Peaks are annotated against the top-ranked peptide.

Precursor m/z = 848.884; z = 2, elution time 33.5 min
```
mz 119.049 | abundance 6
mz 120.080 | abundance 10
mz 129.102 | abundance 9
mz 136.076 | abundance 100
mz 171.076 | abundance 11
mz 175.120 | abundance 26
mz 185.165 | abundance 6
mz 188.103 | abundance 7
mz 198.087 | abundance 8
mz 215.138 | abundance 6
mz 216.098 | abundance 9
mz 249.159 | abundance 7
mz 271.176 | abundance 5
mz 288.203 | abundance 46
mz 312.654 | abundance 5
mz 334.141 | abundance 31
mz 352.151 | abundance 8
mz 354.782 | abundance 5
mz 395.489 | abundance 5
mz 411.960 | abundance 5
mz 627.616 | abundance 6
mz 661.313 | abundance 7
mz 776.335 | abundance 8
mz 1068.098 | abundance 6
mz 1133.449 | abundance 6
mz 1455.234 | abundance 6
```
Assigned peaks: Y immonium 136.076 | y2 288.203 | b3-H2O 334.141 | y1 175.120 | b2-H2O 171.076 | b3 352.151 | y6 776.335 | y5 661.313 | y9 1133.449 | y2-NH3 271.176
Top candidate: TSYLVNQDDEEDLR, probability 90%
Chemical formula: C70H109N19O30 | Cleavages seen: 6 of 13 | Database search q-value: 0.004 | Neutral mass: 1695.753 Da | Cleavage: one end was not made by the enzyme | Order not shown by the fragments: T1-Y3, L4-V5, N6-D8, E10-D12

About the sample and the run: Enzyme: trypsin. Fragmentation: HCD.